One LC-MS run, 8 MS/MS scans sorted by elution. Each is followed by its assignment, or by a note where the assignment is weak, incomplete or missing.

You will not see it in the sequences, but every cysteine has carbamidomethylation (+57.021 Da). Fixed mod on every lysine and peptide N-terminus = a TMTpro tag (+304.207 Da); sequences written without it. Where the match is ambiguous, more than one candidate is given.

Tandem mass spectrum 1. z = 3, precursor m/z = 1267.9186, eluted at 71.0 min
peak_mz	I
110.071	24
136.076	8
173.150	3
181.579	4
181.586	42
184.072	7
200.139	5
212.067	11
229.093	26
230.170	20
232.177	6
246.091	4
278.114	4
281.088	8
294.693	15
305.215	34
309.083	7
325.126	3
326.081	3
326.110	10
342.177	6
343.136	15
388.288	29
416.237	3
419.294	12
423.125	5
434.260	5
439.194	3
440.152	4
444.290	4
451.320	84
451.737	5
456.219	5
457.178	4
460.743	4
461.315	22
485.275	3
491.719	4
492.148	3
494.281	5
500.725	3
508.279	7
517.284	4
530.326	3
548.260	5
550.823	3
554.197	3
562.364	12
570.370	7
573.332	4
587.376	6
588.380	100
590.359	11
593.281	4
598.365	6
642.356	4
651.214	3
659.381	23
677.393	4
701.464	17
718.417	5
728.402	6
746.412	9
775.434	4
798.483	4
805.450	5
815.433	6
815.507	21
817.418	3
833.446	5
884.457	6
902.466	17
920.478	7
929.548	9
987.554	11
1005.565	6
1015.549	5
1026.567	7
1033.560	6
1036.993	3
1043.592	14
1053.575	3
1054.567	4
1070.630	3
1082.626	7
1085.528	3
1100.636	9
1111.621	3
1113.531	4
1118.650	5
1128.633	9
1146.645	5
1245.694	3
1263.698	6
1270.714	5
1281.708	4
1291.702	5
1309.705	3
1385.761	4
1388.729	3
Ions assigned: [(451.320, "y1 +K"), (588.380, "y2 +H"), (294.693, "y2++"), (701.464, "y3 +I"), (815.507, "y4 +N"), (929.548, "y5 +N"), (1043.592, "y6 +N"), (1270.714, "y8 +NI"), (815.433, "y11++ +NMN"), (461.315, "b1 +R"), (590.359, "b2 +E"), (677.393, "b3 +S"), (570.370, "y2-H2O"), (798.483, "y4-NH3"), (1026.567, "y6-NH3"), (573.332, "b2-NH3"), (659.381, "b3-H2O"), (746.412, "b4-H3PO4"), (833.446, "b5-H3PO4"), (920.478, "b6-H3PO4"), (460.743, "b6-H3PO4++"), (500.725, "b6-H2O++"), (1033.560, "b7-H3PO4"), (1113.531, "b7-H2O"), (517.284, "b7-H3PO4++"), (1146.645, "b8-H3PO4"), (562.364, "a2"), (229.093, "int NN"), (246.091, "int NM"), (342.177, "int NNI"), (343.136, "int NNN"), (456.219, "int NNIN"), (457.178, "int NNNN"), (110.071, "imm(H)"), (136.076, "imm(Y)"), (305.215, "cleaved tag")]
Ranked matches:
1. RESS(ph)SSLLY(ph)NNNNNNNMNNINNNIHK picked at isotope +1 (about even)
2. RESSS(ph)SLLY(ph)NNNNNNNMNNINNNIHK picked at isotope +1 (about even)
3. RESSSS(ph)LLY(ph)NNNNNNNMNNINNNIHK picked at isotope +1 (less likely)
4. RES(ph)SSSLLY(ph)NNNNNNNMNNINNNIHK picked at isotope +1 (less likely)
Observed mass: 3800.734 Da (M+1 peak)

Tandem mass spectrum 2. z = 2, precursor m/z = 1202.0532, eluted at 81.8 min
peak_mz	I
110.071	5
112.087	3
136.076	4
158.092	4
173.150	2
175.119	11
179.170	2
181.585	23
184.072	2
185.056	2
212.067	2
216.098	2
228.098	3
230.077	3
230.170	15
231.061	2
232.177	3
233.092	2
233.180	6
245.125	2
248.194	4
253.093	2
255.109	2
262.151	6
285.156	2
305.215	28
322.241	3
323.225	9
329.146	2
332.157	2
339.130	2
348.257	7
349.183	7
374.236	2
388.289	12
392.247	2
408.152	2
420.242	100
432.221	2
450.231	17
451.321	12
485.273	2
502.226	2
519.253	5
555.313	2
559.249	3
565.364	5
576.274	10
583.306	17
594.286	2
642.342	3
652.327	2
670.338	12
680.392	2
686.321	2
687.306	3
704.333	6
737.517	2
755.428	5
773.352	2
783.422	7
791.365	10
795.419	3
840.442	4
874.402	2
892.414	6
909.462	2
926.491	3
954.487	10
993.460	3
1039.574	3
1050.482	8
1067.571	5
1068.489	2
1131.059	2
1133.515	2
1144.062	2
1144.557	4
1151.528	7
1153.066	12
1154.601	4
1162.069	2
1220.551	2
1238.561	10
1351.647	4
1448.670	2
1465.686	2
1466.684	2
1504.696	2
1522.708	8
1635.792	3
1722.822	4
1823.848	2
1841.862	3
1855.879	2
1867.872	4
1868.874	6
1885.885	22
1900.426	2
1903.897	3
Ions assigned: [(175.119, "y1 +R"), (262.151, "y2 +S"), (349.183, "y3 +S"), (450.231, "y4 +T"), (158.092, "y1-NH3"), (245.125, "y2-NH3"), (332.157, "y3-NH3"), (432.221, "y4-H2O"), (519.253, "y5-H3PO4"), (576.274, "y6-H3PO4"), (704.333, "y7-H3PO4"), (791.365, "y8-H3PO4"), (892.414, "y9-H3PO4"), (993.460, "y10-H3PO4"), (1050.482, "y11-H3PO4"), (1151.528, "y12-H3PO4"), (1238.561, "y13-H3PO4"), (1351.647, "y14-H3PO4"), (1465.686, "y15-H3PO4"), (1522.708, "y16-H3PO4"), (1635.792, "y17-H3PO4"), (1722.822, "y18-H3PO4"), (1885.885, "y19-H3PO4"), (652.327, "b3-NH3"), (285.156, "int LGN"), (112.087, "imm(R-NH3)"), (136.076, "imm(Y)"), (305.215, "cleaved tag"), (1466.684, "y15-H3PO4 isotope")]
Ranked matches:
1. NYSLGNLSTGTTSQGS(ph)TSSR picked at isotope +1 (more likely than not)
2. NYSLGNLSTGTTSQGST(ph)SSR picked at isotope +1 (less likely)
Observed mass: 2402.092 Da (M+1 peak)

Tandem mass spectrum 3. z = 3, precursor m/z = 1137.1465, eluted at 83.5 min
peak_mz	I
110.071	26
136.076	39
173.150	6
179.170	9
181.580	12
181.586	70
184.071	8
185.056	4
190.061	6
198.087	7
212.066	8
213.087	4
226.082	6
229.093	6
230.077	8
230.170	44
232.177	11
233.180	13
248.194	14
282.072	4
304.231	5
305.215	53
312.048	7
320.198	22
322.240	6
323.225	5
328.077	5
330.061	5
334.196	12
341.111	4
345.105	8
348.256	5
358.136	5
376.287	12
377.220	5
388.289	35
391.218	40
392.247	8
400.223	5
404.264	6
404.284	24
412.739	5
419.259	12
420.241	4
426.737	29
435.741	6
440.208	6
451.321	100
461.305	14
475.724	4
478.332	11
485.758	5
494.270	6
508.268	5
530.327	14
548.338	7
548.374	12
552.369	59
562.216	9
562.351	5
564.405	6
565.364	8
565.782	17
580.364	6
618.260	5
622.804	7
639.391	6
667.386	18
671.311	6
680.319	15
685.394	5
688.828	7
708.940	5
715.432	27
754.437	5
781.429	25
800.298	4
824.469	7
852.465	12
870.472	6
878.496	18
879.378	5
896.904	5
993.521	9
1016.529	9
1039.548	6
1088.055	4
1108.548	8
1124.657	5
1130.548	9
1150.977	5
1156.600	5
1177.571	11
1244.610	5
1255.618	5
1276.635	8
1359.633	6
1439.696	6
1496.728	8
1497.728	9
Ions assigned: [(451.321, "y1 +K"), (552.369, "y2 +T"), (715.432, "y3 +Y"), (878.496, "y4 +Y"), (993.521, "y5 +D"), (1108.548, "y6 +D"), (404.284, "b1 +V"), (461.305, "b2 +G"), (440.208, "b5++ +S(ph)HN"), (475.724, "b6++ +A"), (1177.571, "y7-H3PO4"), (1276.635, "y8-H3PO4"), (1439.696, "y9-H3PO4"), (1496.728, "y10-H3PO4"), (530.327, "b3-H3PO4"), (667.386, "b4-H3PO4"), (334.196, "b4-H3PO4++"), (781.429, "b5-H3PO4"), (391.218, "b5-H3PO4++"), (852.465, "b6-H3PO4"), (426.737, "b6-H3PO4++"), (508.268, "b7-H3PO4++"), (1130.548, "b8-H3PO4"), (565.782, "b8-H3PO4++"), (1244.610, "b9-H3PO4"), (622.804, "b9-H3PO4++"), (1359.633, "b10-H3PO4"), (680.319, "b10-H3PO4++"), (376.287, "a1"), (229.093, "int NN"), (230.077, "int DN"), (345.105, "int DND"), (358.136, "int NDQ"), (110.071, "imm(H)"), (136.076, "imm(Y)"), (305.215, "cleaved tag"), (1497.728, "y10-H3PO4 isotope")]
Ranked matches:
1. VGS(ph)HNAYDNDQNNGYVS(ph)DDYYTK picked at isotope +2 (almost certain)
Chemical formula: C128[13C]14H207N33[15N]4O56P2; Theoretical neutral mass: 3406.4314 Da; Backbone bonds with an ion: 10 of 22; Observed mass: 3408.418 Da (M+2 peak); Order not shown by the fragments: S3-N5, Y7-S17

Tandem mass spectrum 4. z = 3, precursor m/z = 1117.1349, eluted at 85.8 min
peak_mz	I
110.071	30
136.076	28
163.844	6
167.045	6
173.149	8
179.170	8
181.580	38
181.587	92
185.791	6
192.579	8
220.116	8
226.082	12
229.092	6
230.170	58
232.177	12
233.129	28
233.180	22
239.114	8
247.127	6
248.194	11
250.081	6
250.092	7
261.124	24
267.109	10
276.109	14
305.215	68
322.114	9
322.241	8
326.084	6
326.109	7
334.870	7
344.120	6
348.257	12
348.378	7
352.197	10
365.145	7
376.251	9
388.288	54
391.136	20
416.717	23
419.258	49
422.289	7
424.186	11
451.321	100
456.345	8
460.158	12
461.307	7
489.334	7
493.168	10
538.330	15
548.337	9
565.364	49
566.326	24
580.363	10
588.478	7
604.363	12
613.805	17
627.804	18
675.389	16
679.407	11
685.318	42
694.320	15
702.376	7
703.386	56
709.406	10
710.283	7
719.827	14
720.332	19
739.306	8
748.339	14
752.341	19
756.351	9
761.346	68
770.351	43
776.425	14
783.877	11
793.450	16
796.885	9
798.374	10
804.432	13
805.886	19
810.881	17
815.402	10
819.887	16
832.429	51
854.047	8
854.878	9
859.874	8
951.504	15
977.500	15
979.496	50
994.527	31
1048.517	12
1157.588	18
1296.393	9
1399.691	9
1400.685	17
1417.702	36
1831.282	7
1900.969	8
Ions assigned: [(451.321, "y1 +K"), (565.364, "y2 +N"), (679.407, "y3 +N"), (793.450, "y4 +N"), (994.527, "y6 +SN"), (1157.588, "y7 +Y"), (1417.702, "y9 +PY"), (419.258, "b1 +N"), (566.326, "b2 +F"), (703.386, "b3 +H"), (352.197, "b3++"), (832.429, "b4 +E"), (416.717, "b4++"), (979.496, "b5 +F"), (548.337, "y2-NH3"), (776.425, "y4-NH3"), (977.500, "y6-NH3"), (1399.691, "y9-H2O"), (1400.685, "y9-NH3"), (815.402, "b4-NH3"), (1048.517, "b6-H3PO4"), (694.320, "b9-H3PO4++"), (538.330, "a2"), (675.389, "a3"), (804.432, "a4"), (951.504, "a5"), (365.145, "int YSN"), (424.186, "int PYY"), (739.306, "int PYYSNN"), (110.071, "imm(H)"), (136.076, "imm(Y)"), (305.215, "cleaved tag")]
Ranked matches:
1. NFHEFS(ph)SHDS(ph)T(ph)VPYYSNNNNK (about even)
2. NFHEFSS(ph)HDS(ph)T(ph)VPYYSNNNNK (less likely)
3. NFHEFS(ph)S(ph)HDS(ph)TVPYYSNNNNK (less likely)
Observed mass: 3348.383 Da

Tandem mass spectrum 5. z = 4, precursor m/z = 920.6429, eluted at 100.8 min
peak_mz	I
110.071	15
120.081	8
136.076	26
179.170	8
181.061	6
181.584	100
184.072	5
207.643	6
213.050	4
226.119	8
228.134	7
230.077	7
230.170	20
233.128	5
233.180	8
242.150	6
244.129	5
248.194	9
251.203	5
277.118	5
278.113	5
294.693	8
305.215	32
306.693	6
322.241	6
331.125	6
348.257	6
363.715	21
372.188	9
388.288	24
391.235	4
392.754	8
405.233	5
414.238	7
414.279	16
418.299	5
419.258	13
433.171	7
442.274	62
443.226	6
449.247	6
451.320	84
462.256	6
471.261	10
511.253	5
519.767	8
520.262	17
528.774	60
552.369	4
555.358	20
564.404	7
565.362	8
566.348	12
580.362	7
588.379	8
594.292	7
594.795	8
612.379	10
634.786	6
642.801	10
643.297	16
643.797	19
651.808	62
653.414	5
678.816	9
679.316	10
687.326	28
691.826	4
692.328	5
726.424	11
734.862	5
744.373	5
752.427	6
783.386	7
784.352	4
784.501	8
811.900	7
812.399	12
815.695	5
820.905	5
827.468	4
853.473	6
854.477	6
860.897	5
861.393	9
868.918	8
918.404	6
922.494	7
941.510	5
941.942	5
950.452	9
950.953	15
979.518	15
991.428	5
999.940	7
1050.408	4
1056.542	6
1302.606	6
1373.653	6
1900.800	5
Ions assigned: [(451.320, "y1 +K"), (566.348, "y2 +D"), (752.427, "y3 +W"), (853.473, "y4 +T"), (442.274, "b1 +H"), (555.358, "b2 +I"), (612.379, "b3 +G"), (306.693, "b3++"), (726.424, "b4 +N"), (363.715, "b4++"), (827.468, "b5 +T"), (414.238, "b5++"), (941.510, "b6 +N"), (471.261, "b6++"), (1056.542, "b7 +D"), (528.774, "b7++"), (594.292, "b8++ +M"), (1302.606, "b9 +D"), (651.808, "b9++"), (1373.653, "b10 +A"), (687.326, "b10++"), (922.494, "y5-H3PO4"), (979.518, "y6-H3PO4"), (691.826, "y9-H3PO4++"), (405.233, "b5-H2O++"), (462.256, "b6-H2O++"), (519.767, "b7-H2O++"), (520.262, "b7-NH3++"), (642.801, "b9-H2O++"), (643.297, "b9-NH3++"), (678.816, "b10-NH3++"), (734.862, "b11-H2O++"), (950.452, "b15-H2O++"), (950.953, "b15-NH3++"), (414.279, "a1"), (230.077, "int ND"), (278.113, "int YN"), (331.125, "int TND"), (110.071, "imm(H)"), (136.076, "imm(Y)"), (305.215, "cleaved tag"), (594.795, "b8++ isotope"), (643.797, "b9-NH3++ isotope"), (679.316, "b10-NH3++ isotope"), (692.328, "y9-H3PO4++ isotope"), (854.477, "y4 isotope")]
Ranked matches:
1. HIGNTNDMDAIYNGPS(ph)DVS(ph)HGS(ph)TWDK (about even)
2. HIGNTNDMDAIY(ph)NGPSDVS(ph)HGS(ph)TWDK (less likely)
Observed mass: 3678.542 Da

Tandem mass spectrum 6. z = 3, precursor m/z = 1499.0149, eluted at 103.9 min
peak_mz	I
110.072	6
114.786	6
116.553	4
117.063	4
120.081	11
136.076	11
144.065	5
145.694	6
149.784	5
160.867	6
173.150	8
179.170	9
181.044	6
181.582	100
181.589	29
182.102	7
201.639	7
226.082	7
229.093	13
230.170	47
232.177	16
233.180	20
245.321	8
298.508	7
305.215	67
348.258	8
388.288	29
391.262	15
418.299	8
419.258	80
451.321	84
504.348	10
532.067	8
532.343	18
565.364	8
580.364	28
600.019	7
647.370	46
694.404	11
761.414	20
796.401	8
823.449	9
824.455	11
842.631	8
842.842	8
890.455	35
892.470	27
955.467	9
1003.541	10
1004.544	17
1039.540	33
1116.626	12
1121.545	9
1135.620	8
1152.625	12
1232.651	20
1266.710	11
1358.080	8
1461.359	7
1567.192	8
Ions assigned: [(451.321, "y1 +K"), (580.364, "y2 +E"), (694.404, "y3 +N"), (823.449, "y4 +E"), (419.258, "b1 +N"), (532.343, "b2 +I"), (647.370, "b3 +D"), (761.414, "b4 +N"), (890.455, "b5 +E"), (1003.541, "b6 +L"), (1116.626, "b7 +I"), (955.467, "b13++"), (892.470, "y5-H3PO4"), (1039.540, "y6-H3PO4"), (1152.625, "y7-H3PO4"), (391.262, "a1"), (504.348, "a2"), (229.093, "int NN"), (120.081, "imm(F)"), (136.076, "imm(Y)"), (305.215, "cleaved tag"), (824.455, "y4 isotope"), (1004.544, "b6 isotope")]
Ranked matches:
1. NIDNELIDDRYN(deam)ESNNNCSETSNNLLFS(ph)ENEK picked at isotope +1 (about even)
2. NIDNELIDDRYNESNNNCSETSNNLLFS(ph)ENEK picked at isotope +2 (less likely)
3. NIDNELIDDRYNESN(deam)NNCSETSNNLLFS(ph)ENEK picked at isotope +1 (less likely)
4. NIDNELIDDRYNESNNN(deam)CSETSNNLLFS(ph)ENEK picked at isotope +1 (less likely)
Observed mass: 4494.023 Da (M+1 peak)

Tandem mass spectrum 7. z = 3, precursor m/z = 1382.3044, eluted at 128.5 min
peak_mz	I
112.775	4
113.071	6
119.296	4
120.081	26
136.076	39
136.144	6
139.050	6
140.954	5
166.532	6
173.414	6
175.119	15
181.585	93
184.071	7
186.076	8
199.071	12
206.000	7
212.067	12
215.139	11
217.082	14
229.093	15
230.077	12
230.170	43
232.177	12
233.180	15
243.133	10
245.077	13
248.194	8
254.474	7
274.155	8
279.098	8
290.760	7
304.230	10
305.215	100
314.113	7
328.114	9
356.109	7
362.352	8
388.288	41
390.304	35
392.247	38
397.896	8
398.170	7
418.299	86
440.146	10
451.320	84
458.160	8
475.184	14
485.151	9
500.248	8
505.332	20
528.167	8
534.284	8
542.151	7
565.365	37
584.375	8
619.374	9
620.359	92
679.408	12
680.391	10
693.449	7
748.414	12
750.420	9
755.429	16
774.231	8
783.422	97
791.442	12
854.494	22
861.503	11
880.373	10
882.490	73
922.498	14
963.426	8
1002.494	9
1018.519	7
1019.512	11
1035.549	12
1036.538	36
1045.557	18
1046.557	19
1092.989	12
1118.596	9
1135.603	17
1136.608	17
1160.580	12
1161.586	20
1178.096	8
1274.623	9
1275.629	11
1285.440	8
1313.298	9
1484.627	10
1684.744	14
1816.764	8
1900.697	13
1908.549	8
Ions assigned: [(451.320, "y1 +K"), (565.365, "y2 +N"), (680.391, "y3 +N(deam)"), (922.498, "y5 +NQ"), (1036.538, "y6 +N"), (1135.603, "y7 +V"), (392.247, "b1 +S"), (505.332, "b2 +I"), (620.359, "b3 +D"), (783.422, "b4 +Y"), (882.490, "b5 +V"), (1045.557, "b6 +Y"), (1160.580, "b7 +D"), (1274.623, "b8 +N"), (1019.512, "y6-NH3"), (755.429, "a4"), (854.494, "a5"), (120.081, "imm(F)"), (136.076, "imm(Y)"), (305.215, "cleaved tag"), (1046.557, "b6 isotope"), (1136.608, "y7 isotope"), (1275.629, "b8 isotope")]
Ranked matches:
1. SIDYVYDNT(ph)SNDNNYFTDEELLVNNQN(deam)NK (more likely than not)
2. SIDYVYDNT(ph)SNDNNYFTDEELLVNN(deam)QNNK (less likely)
3. SIDYVYDNT(ph)SNDNNYFTDEELLVNNQ(deam)NNK (less likely)
Observed mass: 4143.891 Da

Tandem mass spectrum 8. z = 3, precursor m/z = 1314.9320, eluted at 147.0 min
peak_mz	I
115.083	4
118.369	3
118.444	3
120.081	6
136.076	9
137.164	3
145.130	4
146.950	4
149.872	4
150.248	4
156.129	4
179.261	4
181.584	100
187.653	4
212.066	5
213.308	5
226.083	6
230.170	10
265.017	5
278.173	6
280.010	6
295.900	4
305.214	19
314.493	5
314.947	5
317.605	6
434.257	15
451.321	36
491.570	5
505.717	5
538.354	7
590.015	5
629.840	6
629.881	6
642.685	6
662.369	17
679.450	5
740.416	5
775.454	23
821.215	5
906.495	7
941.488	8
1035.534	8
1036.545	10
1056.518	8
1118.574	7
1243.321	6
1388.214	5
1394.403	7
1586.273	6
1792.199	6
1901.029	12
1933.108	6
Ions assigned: [(451.321, "y1 +K"), (538.354, "y2 +S"), (740.416, "y4 +DS"), (941.488, "y6 +SN"), (1056.518, "y7 +D"), (434.257, "b1 +E"), (662.369, "b3 +VE"), (775.454, "b4 +L"), (906.495, "b5 +M"), (1035.534, "b6 +E"), (1118.574, "b7-H3PO4"), (120.081, "imm(F)"), (136.076, "imm(Y)"), (305.214, "cleaved tag"), (1036.545, "b6 isotope")]
Ranked matches:
1. EVELMET(ph)IENLSDDIGSNNFSYDSNDSSK picked at isotope +2 (less likely)
2. EVELMETIENLSDDIGSNNFS(ph)YDSNDSSK picked at isotope +2 (less likely)
3. EVELMETIENLS(ph)DDIGSNNFSYDSNDSSK picked at isotope +2 (less likely)
4. EVELMETIENLSDDIGS(ph)NNFSYDSNDSSK picked at isotope +2 (less likely)
Observed mass: 3941.774 Da (M+2 peak)

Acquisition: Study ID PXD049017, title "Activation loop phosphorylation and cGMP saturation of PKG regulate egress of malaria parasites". The sample derives from Plasmodium falciparum 3D7. Sample conditions: strain: 3D7; material: schizonts; treatment: compound 2 for 2 h then washout for 15 min; extract: phosphopeptides (SMOAC TiO2 and Fe-NTA), high pH reversed-phase fraction; tmt mix: PKG-GFP control, pkg T695A and pkg T695E lines (rapamycin treated), 3 biological x 2 technical replicates; fraction: 4. Proteins were proteolysed with trypsin. Tandem mass spectra were obtained on Orbitrap Eclipse by means of HCD fragmentation.